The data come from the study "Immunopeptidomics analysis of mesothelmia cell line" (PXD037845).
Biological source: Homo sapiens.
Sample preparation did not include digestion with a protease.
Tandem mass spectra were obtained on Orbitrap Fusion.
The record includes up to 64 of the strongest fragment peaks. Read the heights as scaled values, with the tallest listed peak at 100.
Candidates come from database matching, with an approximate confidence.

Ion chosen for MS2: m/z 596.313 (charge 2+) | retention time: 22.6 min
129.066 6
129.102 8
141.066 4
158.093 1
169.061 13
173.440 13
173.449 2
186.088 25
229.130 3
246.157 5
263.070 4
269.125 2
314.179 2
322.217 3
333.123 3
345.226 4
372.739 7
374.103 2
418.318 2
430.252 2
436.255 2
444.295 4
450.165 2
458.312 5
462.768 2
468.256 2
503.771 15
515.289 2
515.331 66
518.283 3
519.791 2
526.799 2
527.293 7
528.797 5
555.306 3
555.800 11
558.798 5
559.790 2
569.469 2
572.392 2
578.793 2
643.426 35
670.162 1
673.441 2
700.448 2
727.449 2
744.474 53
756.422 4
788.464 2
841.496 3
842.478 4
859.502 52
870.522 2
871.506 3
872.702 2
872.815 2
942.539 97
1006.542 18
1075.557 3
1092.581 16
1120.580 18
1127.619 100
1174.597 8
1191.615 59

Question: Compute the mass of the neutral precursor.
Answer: 1190.611 Da, i.e. (m/z − 1.00728) × 2.

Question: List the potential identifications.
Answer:
1. GQM(+15.99)DTKGLVRA [0.99]

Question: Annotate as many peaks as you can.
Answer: {"246.16": "y2", "345.23": "y3", "458.31": "y4", "515.33": "y5", "643.43": "y6", "322.22": "y6^2+", "744.47": "y7", "372.74": "y7^2+", "859.50": "y8", "430.25": "y8^2+", "1006.54": "y9", "503.77": "y9^2+", "186.09": "b2", "333.12": "b3", "229.13": "y2-17", "727.45": "y7-17", "841.50": "y8-18", "842.48": "y8-17", "942.54": "y9-64", "558.80": "y10-18^2+", "169.06": "b2-17", "269.13": "b3-64", "158.09": "a2", "1191.62": "p", "263.07": "internal M(+15.99)D"}